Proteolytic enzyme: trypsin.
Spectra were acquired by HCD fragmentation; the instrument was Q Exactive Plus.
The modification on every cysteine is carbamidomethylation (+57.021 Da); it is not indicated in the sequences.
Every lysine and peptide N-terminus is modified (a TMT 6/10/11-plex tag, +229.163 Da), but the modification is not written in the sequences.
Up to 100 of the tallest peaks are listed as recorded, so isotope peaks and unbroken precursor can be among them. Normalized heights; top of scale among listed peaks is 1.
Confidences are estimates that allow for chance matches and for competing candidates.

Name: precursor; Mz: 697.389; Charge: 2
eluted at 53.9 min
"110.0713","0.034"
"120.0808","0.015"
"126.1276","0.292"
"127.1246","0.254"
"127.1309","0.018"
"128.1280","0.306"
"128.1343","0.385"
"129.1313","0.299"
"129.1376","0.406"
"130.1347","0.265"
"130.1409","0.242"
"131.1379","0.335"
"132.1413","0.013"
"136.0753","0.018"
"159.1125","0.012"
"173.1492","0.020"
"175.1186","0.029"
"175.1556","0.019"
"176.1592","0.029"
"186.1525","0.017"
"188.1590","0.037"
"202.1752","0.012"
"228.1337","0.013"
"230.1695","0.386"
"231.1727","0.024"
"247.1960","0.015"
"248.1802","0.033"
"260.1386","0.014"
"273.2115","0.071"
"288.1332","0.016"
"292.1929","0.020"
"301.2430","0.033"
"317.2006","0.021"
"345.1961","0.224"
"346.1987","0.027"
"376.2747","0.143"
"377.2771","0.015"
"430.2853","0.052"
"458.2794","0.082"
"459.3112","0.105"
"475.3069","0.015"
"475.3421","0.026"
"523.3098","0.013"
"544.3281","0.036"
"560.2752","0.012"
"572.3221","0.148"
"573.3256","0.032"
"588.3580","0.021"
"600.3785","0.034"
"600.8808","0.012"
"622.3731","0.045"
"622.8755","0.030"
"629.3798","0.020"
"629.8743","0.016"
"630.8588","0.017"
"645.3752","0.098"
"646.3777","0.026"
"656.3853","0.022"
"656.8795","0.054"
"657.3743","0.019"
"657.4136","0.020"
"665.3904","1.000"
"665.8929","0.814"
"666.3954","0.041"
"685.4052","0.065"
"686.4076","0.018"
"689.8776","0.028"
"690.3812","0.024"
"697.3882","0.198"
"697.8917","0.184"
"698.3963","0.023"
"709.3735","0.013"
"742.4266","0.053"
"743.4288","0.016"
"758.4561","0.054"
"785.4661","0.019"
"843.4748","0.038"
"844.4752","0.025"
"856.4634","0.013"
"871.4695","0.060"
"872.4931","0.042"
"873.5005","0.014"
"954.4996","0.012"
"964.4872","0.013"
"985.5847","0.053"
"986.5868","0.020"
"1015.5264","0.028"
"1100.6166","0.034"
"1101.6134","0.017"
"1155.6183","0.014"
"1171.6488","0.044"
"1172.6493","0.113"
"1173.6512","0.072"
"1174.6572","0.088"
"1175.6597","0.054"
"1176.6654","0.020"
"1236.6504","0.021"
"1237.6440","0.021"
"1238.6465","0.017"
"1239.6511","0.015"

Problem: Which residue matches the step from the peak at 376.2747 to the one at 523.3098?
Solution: Observed 147.0351, residue mass 147.0354, matched to methionine (M) with oxidation.

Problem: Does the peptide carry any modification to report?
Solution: Yes. Modification entry: oxidation on M7.

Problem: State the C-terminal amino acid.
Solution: Residue: lysine (K).

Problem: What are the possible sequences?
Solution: DLNLGEM(+15.99)K (prob. 0.99)

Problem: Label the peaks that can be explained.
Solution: precursor-CH4SO(2+) = 665.3904, precursor-CH4SO(2+)+i = 665.8929, reporter = 129.1376, whole tag = 230.1695, reporter = 128.1343, reporter = 131.1379, reporter = 128.1280, reporter = 129.1313, reporter = 126.1276, reporter = 130.1347, reporter = 127.1246, reporter = 130.1409, b1 = 345.1961, precursor(2+) = 697.3882, precursor(2+)+i = 697.8917, b3 = 572.3221, y1 = 376.2747, y2-CH4SO = 459.3112, y4-CH4SO = 645.3752, b2 = 458.2794, b4 = 685.4052, b6 = 871.4695, y5-CH4SO = 758.4561, y7-CH4SO = 985.5847, b5 = 742.4266, a2 = 430.2853, precursor-CH4SO(2+)+2i = 666.3954, a6 = 843.4748, a3 = 544.3281, b3+i = 573.3256, b1+i = 346.1987, y4-CH4SO+i = 646.3777, a6+i = 844.4752, whole tag+i = 231.1727, precursor(2+)+2i = 698.3963, a1 = 317.2006, y3-CH4SO = 588.3580, a4 = 657.4136, y7-CH4SO+i = 986.5868, b4+i = 686.4076, reporter = 127.1309, b5+i = 743.4288, y1+i = 377.2771, y4 = 709.3735, y2 = 523.3098, reporter+i = 132.1413, b7-CH4SO = 954.4996

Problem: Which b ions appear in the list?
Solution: b1, b2, b3, b4, b5 and b6.

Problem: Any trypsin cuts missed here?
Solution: No missed cleavages.